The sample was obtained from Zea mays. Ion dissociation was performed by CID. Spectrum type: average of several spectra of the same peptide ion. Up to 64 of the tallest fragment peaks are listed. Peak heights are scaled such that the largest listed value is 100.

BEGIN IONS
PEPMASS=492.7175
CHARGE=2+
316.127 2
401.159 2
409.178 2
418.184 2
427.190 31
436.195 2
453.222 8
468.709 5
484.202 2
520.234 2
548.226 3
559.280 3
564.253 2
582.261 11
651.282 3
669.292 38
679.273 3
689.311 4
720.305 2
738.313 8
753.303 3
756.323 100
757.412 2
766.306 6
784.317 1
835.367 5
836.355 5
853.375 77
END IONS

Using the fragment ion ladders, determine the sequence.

Precursor (2+) at m/z 492.7175: neutral mass 983.420 Da.

Stepping through the y ions from the C-terminus, beginning from water plus a proton (19.018):
y 453.222: +434.204 = a stretch of undetermined residues
y 582.261: +129.039 = E
y 669.292: +87.031 = S
y 756.323: +87.031 = S
y 853.375: +97.052 = P
Interval from the last y ion to the full peptide (MH+): 131.05 = M

Sequence with mass gaps: MPSSE<434.204>.

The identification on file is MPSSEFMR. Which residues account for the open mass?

FMR weighs 434.210, for the gap of 434.204.
Peptide mass: 983.420 Da (calculated).

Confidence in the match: confident
What each peak is:
ion	m/z
b3	316.127
internal-PSSE	401.159
y7-H2O^2	418.184
y7^2	427.190
y3-NH3	436.195
y3	453.222
precursor-NH3^2	484.202
internal-PSSEF	548.226
y4-H2O	564.253
y4	582.261
y5-H2O	651.282
y5	669.292
internal-PSSEFM	679.273
y6-H2O	738.313
y6	756.323
y7-H2O	835.367
y7-NH3	836.355
y7	853.375